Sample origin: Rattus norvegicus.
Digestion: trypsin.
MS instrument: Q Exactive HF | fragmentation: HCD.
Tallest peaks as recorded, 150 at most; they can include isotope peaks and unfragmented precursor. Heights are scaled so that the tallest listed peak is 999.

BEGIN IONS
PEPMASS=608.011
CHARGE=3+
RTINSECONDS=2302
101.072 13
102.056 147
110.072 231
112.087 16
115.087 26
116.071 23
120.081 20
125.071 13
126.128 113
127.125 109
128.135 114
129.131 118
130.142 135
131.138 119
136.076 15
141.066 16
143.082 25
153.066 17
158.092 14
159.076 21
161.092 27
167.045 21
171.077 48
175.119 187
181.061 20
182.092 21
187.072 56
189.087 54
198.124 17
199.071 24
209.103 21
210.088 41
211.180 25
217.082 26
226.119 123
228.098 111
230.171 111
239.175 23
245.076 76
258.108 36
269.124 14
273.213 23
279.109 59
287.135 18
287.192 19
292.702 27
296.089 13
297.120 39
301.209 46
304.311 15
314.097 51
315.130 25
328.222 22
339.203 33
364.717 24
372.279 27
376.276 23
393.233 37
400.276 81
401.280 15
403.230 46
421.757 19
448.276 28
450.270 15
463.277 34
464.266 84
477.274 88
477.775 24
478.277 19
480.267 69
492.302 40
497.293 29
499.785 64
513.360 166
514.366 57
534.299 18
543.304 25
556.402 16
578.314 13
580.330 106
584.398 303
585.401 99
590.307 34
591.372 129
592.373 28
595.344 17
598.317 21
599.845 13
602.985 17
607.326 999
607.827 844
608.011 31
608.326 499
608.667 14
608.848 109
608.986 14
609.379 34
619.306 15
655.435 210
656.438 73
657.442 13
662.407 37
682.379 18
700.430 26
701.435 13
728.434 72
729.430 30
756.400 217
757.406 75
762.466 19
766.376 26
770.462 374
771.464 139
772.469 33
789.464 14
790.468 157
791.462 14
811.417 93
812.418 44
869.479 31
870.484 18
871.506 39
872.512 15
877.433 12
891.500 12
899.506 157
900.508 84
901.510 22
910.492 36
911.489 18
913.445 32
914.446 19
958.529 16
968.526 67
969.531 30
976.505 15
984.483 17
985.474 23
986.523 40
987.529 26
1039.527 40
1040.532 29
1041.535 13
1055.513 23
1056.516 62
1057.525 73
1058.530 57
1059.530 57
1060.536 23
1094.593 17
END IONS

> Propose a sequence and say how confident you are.
[TMT6plex]-YVVHPQIPALNADR - near certain

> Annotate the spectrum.
Imm-Q 101.072, Imm-H 110.072, Imm-R-NH3 112.087, reporter 126.128, reporter 127.125, reporter 128.135, reporter 129.131, reporter 130.142, reporter 131.138, Imm-Y 136.076, y1-NH3+ 158.092, y1+ 175.119, tag ion 230.171, b4++ 364.717, b1+ 393.233, b6++ 477.274, b6++ 13C 477.775, b6++ 13C2 478.277, b2+ 492.302, b3+ 591.372, b3+ 13C 592.373, prec+++ 608.011, a4+ 700.430, a4+ 13C 701.435, b4+ 728.434, b4+ 13C 729.430, y7+ 756.400, y7+ 13C 757.406, y8+ 869.479, y8+ 13C 870.484, y10+ 1094.593
Further peaks fit a co-eluting peptide: [TMT6plex]-AFFSEVER (2+), giving y3+ 403.230, b2+ 448.276, b3+ 595.344, y5+ 619.306, b4+ 682.379, y6+ 766.376, b5+ 811.417, b6+ 910.492, y7+ 913.445, b7+ 1039.527